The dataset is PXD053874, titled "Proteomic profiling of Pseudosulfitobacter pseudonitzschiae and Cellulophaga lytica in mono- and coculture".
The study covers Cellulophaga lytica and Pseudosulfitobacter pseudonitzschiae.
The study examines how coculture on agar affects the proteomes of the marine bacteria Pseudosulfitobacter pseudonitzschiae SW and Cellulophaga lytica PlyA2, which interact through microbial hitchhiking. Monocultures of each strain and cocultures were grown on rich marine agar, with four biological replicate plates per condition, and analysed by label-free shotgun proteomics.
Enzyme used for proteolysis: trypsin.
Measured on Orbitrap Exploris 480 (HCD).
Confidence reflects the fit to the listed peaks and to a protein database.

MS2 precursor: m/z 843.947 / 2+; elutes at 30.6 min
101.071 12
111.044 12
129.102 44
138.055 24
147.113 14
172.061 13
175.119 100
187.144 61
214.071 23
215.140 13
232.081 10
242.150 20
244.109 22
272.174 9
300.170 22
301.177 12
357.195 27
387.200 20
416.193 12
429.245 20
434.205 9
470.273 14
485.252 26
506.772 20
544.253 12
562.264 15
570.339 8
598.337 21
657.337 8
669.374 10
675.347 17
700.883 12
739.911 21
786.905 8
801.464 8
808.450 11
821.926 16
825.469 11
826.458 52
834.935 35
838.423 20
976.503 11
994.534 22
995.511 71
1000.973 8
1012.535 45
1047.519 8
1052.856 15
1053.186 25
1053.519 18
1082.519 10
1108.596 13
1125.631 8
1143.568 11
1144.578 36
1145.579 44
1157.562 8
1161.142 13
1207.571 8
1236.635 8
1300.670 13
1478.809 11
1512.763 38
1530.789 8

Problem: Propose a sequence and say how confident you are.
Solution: GGATFQIPMQIRPDR - confident, 99%

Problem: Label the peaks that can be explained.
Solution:
101.07  Imm-Q
175.12  y_1
242.15  internal QI
387.20  y_3
416.19  b_5-H2O
434.21  b_5
506.77  y_8^2
544.25  b_6-H2O
562.26  b_6
657.34  b_7-H2O
675.35  b_7
700.88  y_11^2
834.94  prec-H2O^2
994.53  y_8-H2O
995.51  y_8-NH3
1012.54  y_8
1108.60  y_9-NH3
1125.63  y_9
1144.58  b_11
1145.58  b_11 isotope
1236.64  y_10-NH3
1300.67  b_12
1512.76  b_14

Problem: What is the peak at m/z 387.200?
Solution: The m/z 387.200 peak is y_3, meaning the last 3 residues (PDR), charge 1+.

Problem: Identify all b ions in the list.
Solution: b5, b6, b7, b11, b12 and b14.